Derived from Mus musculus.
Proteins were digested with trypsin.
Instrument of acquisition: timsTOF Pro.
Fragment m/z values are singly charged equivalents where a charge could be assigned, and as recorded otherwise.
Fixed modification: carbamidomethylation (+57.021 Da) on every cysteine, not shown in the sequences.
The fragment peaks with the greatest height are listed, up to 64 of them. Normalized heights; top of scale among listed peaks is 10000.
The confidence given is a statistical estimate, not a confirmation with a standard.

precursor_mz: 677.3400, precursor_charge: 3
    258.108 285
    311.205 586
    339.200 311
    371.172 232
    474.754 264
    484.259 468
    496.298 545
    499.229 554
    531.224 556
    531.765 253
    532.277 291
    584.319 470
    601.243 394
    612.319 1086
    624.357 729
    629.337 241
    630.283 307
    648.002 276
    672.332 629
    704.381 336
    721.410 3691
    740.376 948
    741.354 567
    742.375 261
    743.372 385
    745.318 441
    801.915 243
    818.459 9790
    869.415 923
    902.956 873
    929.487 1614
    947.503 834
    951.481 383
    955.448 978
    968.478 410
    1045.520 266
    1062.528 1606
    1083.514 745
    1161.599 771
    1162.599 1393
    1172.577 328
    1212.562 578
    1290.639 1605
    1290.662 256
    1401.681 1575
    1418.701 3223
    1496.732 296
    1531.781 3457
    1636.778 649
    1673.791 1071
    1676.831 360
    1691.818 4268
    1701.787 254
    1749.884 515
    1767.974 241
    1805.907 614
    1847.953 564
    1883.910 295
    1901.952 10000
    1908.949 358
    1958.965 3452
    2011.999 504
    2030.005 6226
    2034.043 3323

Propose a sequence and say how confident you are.
  AGPLCLQEVDEPPQHALR - 99%

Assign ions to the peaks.
1901.952 y16+, 818.459 y7+, 2030.005 prec+, 1691.818 y14+, 721.410 y6+, 1531.781 y13+, 1958.965 y17+, 1418.701 y12+, 929.487 y8-H2O+, 1062.528 y9+, 1290.639 y11+, 1401.681 y12-NH3+, 612.319 b6+, 1673.791 y14-H2O+, 740.376 b7+, 869.415 b8+, 902.956 y15++, 947.503 y8+, 1161.599 y10+, 1083.514 b10+, 624.357 y5+, 311.205 a4+, 1212.562 b11+, 741.354 internal PLCLQE, 531.224 internal CLQE, 499.229 b5+, 496.298 y4+, 584.319 a6+, 484.259 internal PLCL, 968.478 b9+, 951.481 y16++, 704.381 y6-NH3+, 339.200 b4+, 258.108 internal QE, 1045.520 y9-NH3+, 531.765 y9++, 371.172 internal PLC

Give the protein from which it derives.
Phosphatidylethanolamine-binding protein 1 (Pebp1, P70296), residues 9 to 26.

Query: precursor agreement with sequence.
Error in ppm: -3.4 (calculated m/z 677.3423).

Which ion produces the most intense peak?
That peak, m/z 1901.952, is y16+: the last 16 residues (PLCLQEVDEPPQHALR), charge 1+.

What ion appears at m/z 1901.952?
At m/z 1901.952: y16+, corresponding to the last 16 residues (PLCLQEVDEPPQHALR), charge 1+.